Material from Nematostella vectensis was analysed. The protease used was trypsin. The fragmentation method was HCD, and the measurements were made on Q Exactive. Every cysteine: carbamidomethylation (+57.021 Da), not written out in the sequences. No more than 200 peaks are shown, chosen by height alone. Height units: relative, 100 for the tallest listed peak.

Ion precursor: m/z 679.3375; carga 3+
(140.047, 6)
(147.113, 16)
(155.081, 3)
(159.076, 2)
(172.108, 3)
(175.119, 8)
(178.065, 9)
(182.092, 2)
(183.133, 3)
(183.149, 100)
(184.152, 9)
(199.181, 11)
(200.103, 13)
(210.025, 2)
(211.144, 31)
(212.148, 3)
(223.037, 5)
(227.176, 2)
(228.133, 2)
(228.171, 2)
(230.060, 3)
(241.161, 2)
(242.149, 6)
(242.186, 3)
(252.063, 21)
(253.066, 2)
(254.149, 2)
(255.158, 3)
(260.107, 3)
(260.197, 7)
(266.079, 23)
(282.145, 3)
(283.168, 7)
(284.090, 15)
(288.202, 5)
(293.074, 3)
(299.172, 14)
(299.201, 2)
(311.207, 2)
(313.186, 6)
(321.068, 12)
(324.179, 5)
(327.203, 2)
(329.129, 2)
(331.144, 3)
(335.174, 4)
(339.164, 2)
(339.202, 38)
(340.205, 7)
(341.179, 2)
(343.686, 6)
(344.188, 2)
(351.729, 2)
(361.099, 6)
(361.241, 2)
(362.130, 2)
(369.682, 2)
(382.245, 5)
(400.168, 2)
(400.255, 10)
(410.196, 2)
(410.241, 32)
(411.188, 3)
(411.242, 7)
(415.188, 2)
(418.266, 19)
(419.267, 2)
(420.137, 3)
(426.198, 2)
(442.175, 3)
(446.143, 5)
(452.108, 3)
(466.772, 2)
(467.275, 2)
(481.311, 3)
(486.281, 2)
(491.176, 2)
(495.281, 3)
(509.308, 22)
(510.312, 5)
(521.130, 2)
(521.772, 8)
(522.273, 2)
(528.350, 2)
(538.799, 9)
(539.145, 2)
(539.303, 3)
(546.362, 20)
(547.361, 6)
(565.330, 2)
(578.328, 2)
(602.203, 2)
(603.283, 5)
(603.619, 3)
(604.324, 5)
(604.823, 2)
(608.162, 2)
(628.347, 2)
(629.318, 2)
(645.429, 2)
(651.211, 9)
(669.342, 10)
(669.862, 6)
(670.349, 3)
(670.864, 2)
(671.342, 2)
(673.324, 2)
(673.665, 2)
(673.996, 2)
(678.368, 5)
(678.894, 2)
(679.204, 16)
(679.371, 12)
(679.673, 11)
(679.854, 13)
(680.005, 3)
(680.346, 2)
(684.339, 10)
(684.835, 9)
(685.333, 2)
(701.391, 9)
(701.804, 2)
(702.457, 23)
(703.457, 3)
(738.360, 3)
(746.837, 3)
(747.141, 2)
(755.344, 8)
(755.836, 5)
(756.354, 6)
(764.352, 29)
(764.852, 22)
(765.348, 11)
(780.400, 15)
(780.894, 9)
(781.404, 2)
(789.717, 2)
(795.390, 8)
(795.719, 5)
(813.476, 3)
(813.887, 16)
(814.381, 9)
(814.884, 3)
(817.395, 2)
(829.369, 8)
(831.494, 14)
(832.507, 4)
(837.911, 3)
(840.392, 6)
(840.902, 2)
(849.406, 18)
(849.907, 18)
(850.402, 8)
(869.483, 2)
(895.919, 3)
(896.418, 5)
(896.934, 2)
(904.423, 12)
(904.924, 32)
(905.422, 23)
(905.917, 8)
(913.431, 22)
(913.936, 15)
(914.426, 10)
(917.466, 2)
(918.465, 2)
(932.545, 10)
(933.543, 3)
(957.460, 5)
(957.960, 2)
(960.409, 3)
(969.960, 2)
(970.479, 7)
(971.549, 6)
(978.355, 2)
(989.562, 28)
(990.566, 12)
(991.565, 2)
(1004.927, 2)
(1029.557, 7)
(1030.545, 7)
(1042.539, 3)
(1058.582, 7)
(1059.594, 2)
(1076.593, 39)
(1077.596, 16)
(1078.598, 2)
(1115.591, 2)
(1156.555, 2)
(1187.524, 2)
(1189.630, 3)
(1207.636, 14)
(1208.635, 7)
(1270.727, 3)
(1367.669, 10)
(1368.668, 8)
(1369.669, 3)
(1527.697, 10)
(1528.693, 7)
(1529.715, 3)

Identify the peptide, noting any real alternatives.
PIQAVCCMSGTEGVKGTIK
How sure: almost certain
Other possibilities: -

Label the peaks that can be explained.
y1 147.11, y2 260.20, y3 361.24, y4 418.27, y5 546.36, y6 645.43, y7 702.46, y7^2 351.73, y8 831.49, y9 932.55, y9^2 466.77, y10 989.56, y10^2 495.28, y11 1076.59, y11^2 538.80, y12 1207.64, y12^2 604.32, y13 1367.67, y13^2 684.34, y14 1527.70, y14^2 764.35, y15^2 813.89, y16^2 849.41, y17^2 913.43, b2 211.14, b3 339.20, b4 410.24, b5 509.31, b6 669.34, b7 829.37, b8 960.41, y2-H2O 242.19, y4-H2O 400.26, y5-H2O 528.35, y8-H2O 813.48, y10-H2O 971.55, y10-H2O^2 486.28, y11-H2O 1058.58, y12-H2O 1189.63, y14-H2O^2 755.34, y14-NH3^2 755.84, y16-H2O^2 840.39, y17-H2O^2 904.42, y17-NH3^2 904.92, a2 183.15, a3 311.21, a4 382.25, a5 481.31, int. GT 159.08, int. QA-CO 172.11, int. QA 200.10, int. VK 228.17, int. IQ 242.15, int. VC 260.11, int. CC-CO 293.07, int. QAV 299.17, int. IQA 313.19, int. CC 321.07, int. AVC 331.14, int. VCC 420.14, int. CCM 452.11, int. AVCC 491.18, int. CCMS 539.15, a2+i 184.15, b2+i 212.15, b3+i 340.21, b4+i 411.24, y4+i 419.27, y9^2+i 467.28, b5+i 510.31, y11^2+i 539.30, y5+i 547.36, y12^2+i 604.82, b6+i 670.35, y13^2+i 684.84, y13^2+2i 685.33, y7+i 703.46, y14^2+i 764.85, y14^2+2i 765.35, y15^2+i 814.38, y15^2+2i 814.88, y16^2+i 849.91, y16^2+2i 850.40, y17-NH3^2+i 905.42, y17-NH3^2+2i 905.92, y17^2+i 913.94, y9+i 933.54, y10+i 990.57, y10+2i 991.57, y11-H2O+i 1059.59, y11+i 1077.60, y11+2i 1078.60, y12+i 1208.64, y13+i 1368.67, y13+2i 1369.67, y14+i 1528.69

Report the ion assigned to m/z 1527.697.
At m/z 1527.697: y14, corresponding to the last 14 residues (CCMSGTEGVKGTIK), charge 1+.

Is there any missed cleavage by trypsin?
1 (after K15).

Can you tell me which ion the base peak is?
The annotation at m/z 183.149 is a2, which stands for the first 2 residues (PI), charge 1+, minus CO.

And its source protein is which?
Superoxide dismutase [Cu-Zn] (NEMVEDRAFT_v1g165732, A7S2P2), residues 2 to 20.